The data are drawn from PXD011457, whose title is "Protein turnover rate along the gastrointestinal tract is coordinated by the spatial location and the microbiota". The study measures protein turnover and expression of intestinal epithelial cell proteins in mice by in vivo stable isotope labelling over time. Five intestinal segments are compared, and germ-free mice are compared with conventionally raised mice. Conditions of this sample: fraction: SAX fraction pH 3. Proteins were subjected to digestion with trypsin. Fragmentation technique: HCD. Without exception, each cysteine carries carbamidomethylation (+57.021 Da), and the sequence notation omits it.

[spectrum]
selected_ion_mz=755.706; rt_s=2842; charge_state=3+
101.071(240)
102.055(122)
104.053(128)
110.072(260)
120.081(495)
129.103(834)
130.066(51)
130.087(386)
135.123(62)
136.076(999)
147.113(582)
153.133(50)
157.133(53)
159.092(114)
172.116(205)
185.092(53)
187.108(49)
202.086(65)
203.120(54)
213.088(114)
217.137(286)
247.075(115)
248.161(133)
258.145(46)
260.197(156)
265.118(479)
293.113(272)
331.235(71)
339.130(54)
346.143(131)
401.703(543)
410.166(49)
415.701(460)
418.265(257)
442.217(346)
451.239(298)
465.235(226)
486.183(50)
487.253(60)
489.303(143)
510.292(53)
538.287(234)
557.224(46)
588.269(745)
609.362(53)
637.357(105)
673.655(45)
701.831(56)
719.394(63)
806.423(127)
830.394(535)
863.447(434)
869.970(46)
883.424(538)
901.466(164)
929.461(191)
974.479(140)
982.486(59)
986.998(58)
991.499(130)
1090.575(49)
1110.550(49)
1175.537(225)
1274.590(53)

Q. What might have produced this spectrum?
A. YEPRFHVMDVQGSTEASAIK (99%)

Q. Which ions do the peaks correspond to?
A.
imm Q 101.071
imm E 102.055
imm M 104.053
imm H 110.072
imm F 120.081
y1-18 129.103
y1-17 130.087
imm Y 136.076
y1 147.113
int. MD 247.075
y2 260.197
a2 265.118
b2 293.113
y3 331.235
int. VMD 346.143
b6^2 415.701
y4 418.265
b7^2 465.235
y10-18^2 487.253
y5 489.303
int. PRFH 538.287
b9^2 588.269
int. PRFHV 637.357
b11^2 701.831
y7 719.394
y8 806.423
b6 830.394
y9 863.447
a7 901.466
b7 929.461
y10-17 974.479
y18^2 986.998
y10 991.499
y11 1090.575
b9 1175.537
b10 1274.590

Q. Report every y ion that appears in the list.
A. y1, y2, y3, y4, y5, y7, y8, y9, y10, y11 and y18.

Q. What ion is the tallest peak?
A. m/z 136.076 is labelled imm Y, which refers to the immonium ion of tyrosine.

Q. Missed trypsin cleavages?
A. After R4; 1 in total.

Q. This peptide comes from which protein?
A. Protein disulfide-isomerase A4 (Pdia4, P08003), residues 360 to 379.